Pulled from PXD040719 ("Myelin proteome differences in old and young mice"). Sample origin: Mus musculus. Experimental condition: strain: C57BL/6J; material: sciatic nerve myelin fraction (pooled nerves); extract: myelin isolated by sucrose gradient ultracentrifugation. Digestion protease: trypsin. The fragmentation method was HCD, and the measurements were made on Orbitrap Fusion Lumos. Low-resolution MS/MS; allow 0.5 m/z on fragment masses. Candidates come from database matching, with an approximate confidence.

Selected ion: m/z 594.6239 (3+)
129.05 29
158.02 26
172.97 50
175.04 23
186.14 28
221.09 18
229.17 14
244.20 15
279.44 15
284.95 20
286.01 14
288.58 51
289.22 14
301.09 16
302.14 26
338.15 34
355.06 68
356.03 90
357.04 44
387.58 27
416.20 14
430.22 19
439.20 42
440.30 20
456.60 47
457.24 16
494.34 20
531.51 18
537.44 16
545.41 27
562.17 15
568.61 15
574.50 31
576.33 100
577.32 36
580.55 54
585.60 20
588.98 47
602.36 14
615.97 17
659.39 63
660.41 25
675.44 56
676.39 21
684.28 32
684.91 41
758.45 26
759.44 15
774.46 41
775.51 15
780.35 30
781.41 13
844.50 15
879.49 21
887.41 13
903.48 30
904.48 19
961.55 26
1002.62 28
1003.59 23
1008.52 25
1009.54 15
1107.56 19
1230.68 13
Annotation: 175.04: y1, 338.15: y2, 439.20: y3, 576.33: y4, 288.58: y4 2+, 675.44: y5, 774.46: y6, 903.48: y7, 1002.62: y8, 1230.68: y10, 615.97: y10 2+, 684.28: y11 2+, 456.60: y11 3+, 494.34: y12 3+, 537.44: y13 3+, 172.97: b1, 302.14: b2, 780.35: b6, 879.49: b7, 1008.52: b8, 1107.56: b9, 545.41: b9-H2O 2+, 588.98: precursor-H2O 3+, 577.32: y4 isotope, 676.39: y5 isotope, 775.51: y6 isotope, 781.41: b6 isotope, 904.48: y7 isotope, 1009.54: b8 isotope
Match: (carb)-EEIHNNVEVVHTYR - 85% or other - 15%
Mods: carbamylation on the N-terminus
Formula: C76H116N24O26
Monoisotopic mass: 1780.8493 Da
Precursor error: +0.3 ppm
Share of listed intensity explained: 50%
Species: Mus musculus
Order taken from the database: none